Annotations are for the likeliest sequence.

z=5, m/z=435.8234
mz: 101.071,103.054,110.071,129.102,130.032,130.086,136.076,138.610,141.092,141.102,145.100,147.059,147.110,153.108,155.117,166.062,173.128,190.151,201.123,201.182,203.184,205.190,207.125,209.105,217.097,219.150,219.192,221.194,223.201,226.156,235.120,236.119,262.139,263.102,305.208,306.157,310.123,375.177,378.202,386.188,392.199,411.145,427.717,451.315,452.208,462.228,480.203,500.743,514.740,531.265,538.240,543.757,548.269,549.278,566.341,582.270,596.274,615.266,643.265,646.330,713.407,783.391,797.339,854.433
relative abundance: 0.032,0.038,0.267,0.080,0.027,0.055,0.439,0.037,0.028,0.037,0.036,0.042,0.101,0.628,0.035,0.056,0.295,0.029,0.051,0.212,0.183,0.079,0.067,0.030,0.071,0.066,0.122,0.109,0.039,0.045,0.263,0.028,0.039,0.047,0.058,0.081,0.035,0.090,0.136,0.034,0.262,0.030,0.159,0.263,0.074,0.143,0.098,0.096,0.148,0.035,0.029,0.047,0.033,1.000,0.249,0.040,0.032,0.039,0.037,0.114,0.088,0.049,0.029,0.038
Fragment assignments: 451.315 = y1+ +K[iTRAQ8plex], 566.341 = y2+ +D, 713.407 = y3+ +F, 549.278 = b2+ +[iTRAQ8plex]-ED, 646.330 = b3+ +P, 783.391 = b4+ +H, 392.199 = b4++, 854.433 = b5+ +A, 427.717 = b5++, 514.740 = b6++ +C[Propionamide], 596.274 = b7++ +Y, 531.265 = b2-H2O+, 173.128 = internal TV-CO, 201.123 = internal TV, 207.125 = internal PH-CO, 235.120 = internal PH, 263.102 = internal FD, 306.157 = internal PHA, 480.203 = internal PHAC[Propionamide], 643.265 = internal PHAC[Propionamide]Y, 110.071 = imm. H, 136.076 = imm. Y, 305.208 = whole tag
Ranked matches:
1) [iTRAQ8plex]-EDPHAC[Propionamide]YATVFDK[iTRAQ8plex] [90%]
Modified residues: an iTRAQ 8-plex tag on the N-terminus, propionamide on C6 and an iTRAQ 8-plex tag on K13; Theoretical neutral mass: 2174.0928 Da; Explained intensity: 57%; Bonds covered: 9 of 12; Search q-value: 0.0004; Neutral mass: 2174.081 Da

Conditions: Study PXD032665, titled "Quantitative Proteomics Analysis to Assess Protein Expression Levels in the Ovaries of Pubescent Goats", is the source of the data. The specimen is from Capra hircus. The sample: strain: Anhui white goat; material: ovary; itraq mix: prepubertal and pubertal ovaries. Proteolysis: trypsin. These spectra were measured on Q Exactive HF.